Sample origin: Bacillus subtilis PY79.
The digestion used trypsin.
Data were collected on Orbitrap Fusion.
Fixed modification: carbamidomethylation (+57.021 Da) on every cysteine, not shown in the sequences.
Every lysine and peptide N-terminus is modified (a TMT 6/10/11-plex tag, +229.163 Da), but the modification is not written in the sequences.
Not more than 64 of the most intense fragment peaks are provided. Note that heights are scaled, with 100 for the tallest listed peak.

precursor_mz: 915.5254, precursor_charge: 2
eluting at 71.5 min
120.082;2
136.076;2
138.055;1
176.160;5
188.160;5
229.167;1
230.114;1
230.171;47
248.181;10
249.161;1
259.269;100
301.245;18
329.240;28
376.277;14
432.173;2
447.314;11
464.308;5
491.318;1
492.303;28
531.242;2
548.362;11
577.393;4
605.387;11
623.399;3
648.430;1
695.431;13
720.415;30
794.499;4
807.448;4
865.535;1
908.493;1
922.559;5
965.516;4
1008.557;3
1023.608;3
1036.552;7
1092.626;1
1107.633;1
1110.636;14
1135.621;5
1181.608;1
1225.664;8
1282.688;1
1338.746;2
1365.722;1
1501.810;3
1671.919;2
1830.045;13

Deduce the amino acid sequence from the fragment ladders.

With m/z 915.5254 and charge 2+, the precursor has a neutral mass of 1829.036 Da.

y ladder (C-terminus first), start = water + proton (19.018):
y1 376.277: +357.259 = K(+229.16)
y2 447.314: +71.037 = A
y3 548.362: +101.048 = T
y4 695.431: +147.069 = F
y5 794.499: +99.068 = V
y6 865.535: +71.036 = A
y7 922.559: +57.024 = G
y8 1023.608: +101.049 = T
y9 1110.636: +87.028 = S
y10 1225.664: +115.028 = a mass that would fit D
y11 1338.746: +113.082 = L/I
y12 1501.810: +163.064 = Y
From the last y ion to the whole peptide (MH+): 328.23 = V with the terminal +229.16

b series from the N-terminal end, starting value H+ (1.007):
b1 329.240: +328.233 = V with the terminal +229.16
b2 492.303: +163.063 = Y
b3 605.387: +113.084 = L/I
b4 720.415: +115.028 = a mass that would fit D
b5 807.448: +87.033 = S
b6 908.493: +101.045 = T
b7 965.516: +57.023 = G
b8 1036.552: +71.036 = A
b9 1135.621: +99.069 = V
b10 1282.688: +147.067 = F
Taking water and the last b ion from MH+ leaves 529.34 = a gap, left open

Combined: VYL[gap 115.028]STGAVFTAK. These steps give only the mass of each gap. L = Leu or Ile.

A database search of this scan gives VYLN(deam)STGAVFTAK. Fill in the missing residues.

115.028 Da is N(deam), whose residues add up to 115.027.
Calculated mass 1829.034 Da; observed 1829.036 Da.

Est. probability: 0.99
Marked peaks:
m/z 230.171: intact tag
m/z 720.415: b4
m/z 492.303: b2
m/z 329.240: b1
m/z 301.245: a1
m/z 376.277: y1
m/z 1110.636: y9
m/z 1830.045: precursor
m/z 695.431: y4
m/z 447.314: y2
m/z 548.362: y3
m/z 605.387: b3
m/z 1225.664: y10
m/z 1036.552: b8
m/z 464.308: a2
m/z 922.559: y7
m/z 1135.621: b9
m/z 794.499: y5
m/z 807.448: b5
m/z 965.516: b7
m/z 577.393: a3
m/z 1501.810: y12
m/z 1023.608: y8
m/z 1008.557: a8
m/z 136.076: imm(Y)
m/z 120.082: imm(F)
m/z 1338.746: y11
m/z 1365.722: b11-H2O
m/z 908.493: b6
m/z 865.535: y6
m/z 1092.626: y9-H2O
m/z 1107.633: a9
m/z 1282.688: b10
m/z 230.114: int(TGA)